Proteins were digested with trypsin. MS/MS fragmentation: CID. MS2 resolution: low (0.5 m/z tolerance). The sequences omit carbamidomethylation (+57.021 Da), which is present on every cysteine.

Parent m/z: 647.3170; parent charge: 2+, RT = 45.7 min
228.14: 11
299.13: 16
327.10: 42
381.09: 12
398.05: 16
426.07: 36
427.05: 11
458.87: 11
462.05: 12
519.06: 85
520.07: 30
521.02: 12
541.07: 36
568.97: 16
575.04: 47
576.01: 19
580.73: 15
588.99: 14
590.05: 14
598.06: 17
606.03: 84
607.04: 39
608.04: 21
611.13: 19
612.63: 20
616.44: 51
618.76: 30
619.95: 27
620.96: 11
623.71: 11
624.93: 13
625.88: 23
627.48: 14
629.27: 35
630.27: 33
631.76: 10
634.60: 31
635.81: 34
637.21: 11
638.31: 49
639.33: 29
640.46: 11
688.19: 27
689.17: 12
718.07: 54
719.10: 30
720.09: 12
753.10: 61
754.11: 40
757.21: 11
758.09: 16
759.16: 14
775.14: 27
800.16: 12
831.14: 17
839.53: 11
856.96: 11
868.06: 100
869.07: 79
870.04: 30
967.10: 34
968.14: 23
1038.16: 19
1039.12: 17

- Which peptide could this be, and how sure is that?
  1) VGVAVDFSPCSR, 99%

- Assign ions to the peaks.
  868.06  y7
519.06  y4
606.03  y5
753.10  y6
638.31  precursor-H2O²⁺
327.10  b4
607.04  y5+i
541.07  b6
426.07  b5
967.10  y8
520.07  y4+i
688.19  b7
775.14  b8
968.14  y8+i
1038.16  y9
398.05  a5
588.99  y5-NH3
689.17  b7+i
757.21  b8-H2O
427.05  b5+i